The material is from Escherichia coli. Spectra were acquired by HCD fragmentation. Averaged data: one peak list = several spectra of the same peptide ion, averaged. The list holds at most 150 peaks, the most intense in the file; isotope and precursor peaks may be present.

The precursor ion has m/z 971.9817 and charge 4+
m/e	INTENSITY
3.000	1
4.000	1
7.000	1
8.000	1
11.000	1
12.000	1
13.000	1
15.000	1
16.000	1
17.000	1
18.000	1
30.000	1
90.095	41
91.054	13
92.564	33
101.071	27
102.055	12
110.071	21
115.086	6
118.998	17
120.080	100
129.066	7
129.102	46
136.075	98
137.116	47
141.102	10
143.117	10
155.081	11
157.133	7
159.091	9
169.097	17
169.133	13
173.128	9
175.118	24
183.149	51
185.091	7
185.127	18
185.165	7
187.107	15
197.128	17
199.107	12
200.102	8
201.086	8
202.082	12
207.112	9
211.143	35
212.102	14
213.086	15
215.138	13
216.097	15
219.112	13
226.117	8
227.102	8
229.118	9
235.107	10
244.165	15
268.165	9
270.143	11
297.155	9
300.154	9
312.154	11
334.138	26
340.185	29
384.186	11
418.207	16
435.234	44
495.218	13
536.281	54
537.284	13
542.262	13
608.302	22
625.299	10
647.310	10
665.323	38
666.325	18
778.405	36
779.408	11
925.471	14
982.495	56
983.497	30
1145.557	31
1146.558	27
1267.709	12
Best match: VCPIETPEGPNIGLINSLSVYAQTNEYGFLETPYR
Posterior probability: 90%
Modified residues: none
Molecular formula: C175H266N42O56S
Bond coverage: 9 of 34
From protein: DNA-directed RNA polymerase subunit beta (rpoB, P0A8V2)
Residues: 558-592
Labelled peaks:
175.12: y_1
435.23: y_3
536.28: y_4
665.32: y_5
778.41: y_6
925.47: y_7
982.50: y_8
1145.56: y_9
542.26: b_5
418.21: y_3-17
647.31: y_5-18
625.30: b_6-18
340.19: internal-PIE
495.22: internal-PEGPN
608.30: internal-PEGPNI
101.07: imm. Q
102.06: imm. E
120.08: imm. F
136.08: imm. Y
537.28: y_4 isotope
666.33: y_5 isotope
779.41: y_6 isotope
983.50: y_8 isotope
1146.56: y_9 isotope